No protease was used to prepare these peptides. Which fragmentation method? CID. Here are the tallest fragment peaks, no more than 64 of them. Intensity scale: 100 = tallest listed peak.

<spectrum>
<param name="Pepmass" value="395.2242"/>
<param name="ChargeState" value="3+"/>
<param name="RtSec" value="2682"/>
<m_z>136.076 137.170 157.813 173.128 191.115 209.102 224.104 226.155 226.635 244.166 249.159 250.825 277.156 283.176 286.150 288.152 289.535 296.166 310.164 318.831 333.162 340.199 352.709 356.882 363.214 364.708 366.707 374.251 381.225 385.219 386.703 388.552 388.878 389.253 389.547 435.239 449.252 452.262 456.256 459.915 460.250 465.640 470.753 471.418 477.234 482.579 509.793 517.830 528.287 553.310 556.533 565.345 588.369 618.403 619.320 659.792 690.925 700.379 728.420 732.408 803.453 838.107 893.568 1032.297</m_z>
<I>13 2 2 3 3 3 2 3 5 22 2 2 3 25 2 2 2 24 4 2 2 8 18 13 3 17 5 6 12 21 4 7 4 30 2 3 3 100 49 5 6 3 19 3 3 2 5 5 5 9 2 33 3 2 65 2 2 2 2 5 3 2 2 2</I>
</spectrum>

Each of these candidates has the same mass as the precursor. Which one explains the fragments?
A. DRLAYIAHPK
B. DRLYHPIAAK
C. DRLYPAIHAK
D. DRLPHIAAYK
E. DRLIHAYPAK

Which one? A, DRLAYIAHPK. Ion types: b and y; matched: 15 for A, 1 for B, 1 for C, 8 for D and 2 for E.

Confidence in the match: confident
Annotation:
m/z 136.076: imm. Y
m/z 191.115: y3 2+
m/z 209.102: internal-AH
m/z 226.155: y2-H2O
m/z 226.635: y4 2+
m/z 244.166: y2
m/z 249.159: internal-YI-CO
m/z 277.156: internal-YI
m/z 283.176: y5 2+
m/z 310.164: b5 2+
m/z 356.882: y9 3+
m/z 363.214: y3-H2O
m/z 364.708: y6 2+
m/z 366.707: b6 2+
m/z 381.225: y3
m/z 385.219: b3
m/z 389.547: prec-NH3 3+
m/z 435.239: y4-NH3
m/z 452.262: y4
m/z 456.256: b4
m/z 470.753: b8 2+
m/z 565.345: y5
m/z 619.320: b5
m/z 732.408: b6